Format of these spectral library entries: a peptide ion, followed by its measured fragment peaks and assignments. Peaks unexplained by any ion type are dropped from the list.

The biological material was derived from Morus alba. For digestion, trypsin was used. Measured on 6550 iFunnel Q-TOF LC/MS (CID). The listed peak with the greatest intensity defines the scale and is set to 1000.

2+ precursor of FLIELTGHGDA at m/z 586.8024
	moz=261.16 rel=1000 id=b2
	moz=233.16 rel=949 id=a2
	moz=912.44 rel=744 id=y9
	moz=120.08 rel=665 id=imm(F)
	moz=557.23 rel=484 id=y6
	moz=86.09 rel=414 id=imm(L/I)
	moz=799.36 rel=362 id=y8
	moz=670.32 rel=303 id=y7
	moz=456.18 rel=189 id=y5
	moz=578.29 rel=171 id=precursor-NH3^2
	moz=374.24 rel=123 id=b3
	moz=503.28 rel=103 id=b4
	moz=781.34 rel=96 id=y8-H2O
	moz=699.41 rel=88 id=b6-H2O
	moz=243.13 rel=83 id=int(IE)
	moz=577.80 rel=79 id=precursor-H2O^2
	moz=356.23 rel=68 id=b3-H2O
	moz=542.28 rel=60 id=b10^2
P(correct): 99%